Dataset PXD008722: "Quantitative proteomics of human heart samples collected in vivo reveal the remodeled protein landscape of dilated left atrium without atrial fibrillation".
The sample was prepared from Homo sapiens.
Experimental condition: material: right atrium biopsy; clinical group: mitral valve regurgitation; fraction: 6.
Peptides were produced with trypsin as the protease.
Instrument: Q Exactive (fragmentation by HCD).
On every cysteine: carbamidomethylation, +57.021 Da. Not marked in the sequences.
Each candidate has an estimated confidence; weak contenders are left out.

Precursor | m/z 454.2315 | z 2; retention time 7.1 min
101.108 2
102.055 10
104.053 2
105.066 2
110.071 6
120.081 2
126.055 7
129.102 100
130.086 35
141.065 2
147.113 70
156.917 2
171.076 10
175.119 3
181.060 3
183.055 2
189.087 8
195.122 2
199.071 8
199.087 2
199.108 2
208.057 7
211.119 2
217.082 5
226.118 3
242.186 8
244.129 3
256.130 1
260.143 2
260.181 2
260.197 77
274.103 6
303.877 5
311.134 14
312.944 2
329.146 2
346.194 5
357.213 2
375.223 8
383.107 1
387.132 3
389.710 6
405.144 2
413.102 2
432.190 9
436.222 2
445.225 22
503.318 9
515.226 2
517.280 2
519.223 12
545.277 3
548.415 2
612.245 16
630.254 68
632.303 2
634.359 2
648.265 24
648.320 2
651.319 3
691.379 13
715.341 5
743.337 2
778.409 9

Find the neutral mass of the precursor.
Take the m/z, subtract 1.00728, multiply what remains by 2, and you get 906.448 Da.

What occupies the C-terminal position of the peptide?
K, lysine.

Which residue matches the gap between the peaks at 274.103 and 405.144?
Spacing 131.041 -> methionine (M), residue mass 131.040.

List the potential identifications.
ESGMKDIK 0.99

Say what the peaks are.
mz,ion
101.108,Imm-K
102.055,a1
104.053,Imm-M
129.102,y1-H2O
130.086,y1-NH3
147.113,y1
189.087,a2
199.071,b2-H2O
217.082,b2
242.186,y2-H2O
244.129,int(KD)
260.143,int(MK)
260.197,y2
274.103,b3
346.194,y6 2+
357.213,y3-H2O
375.223,y3
387.132,b4-H2O
389.710,y7 2+
405.144,b4
432.190,int(GMKD)
445.225,precursor-H2O 2+
503.318,y4
515.226,b5-H2O
630.254,b6-H2O
634.359,y5
648.265,b6
691.379,y6
743.337,b7-H2O
778.409,y7

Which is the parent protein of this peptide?
EMILIN-2 (EMILIN2, Q9BXX0), residues 256 to 263.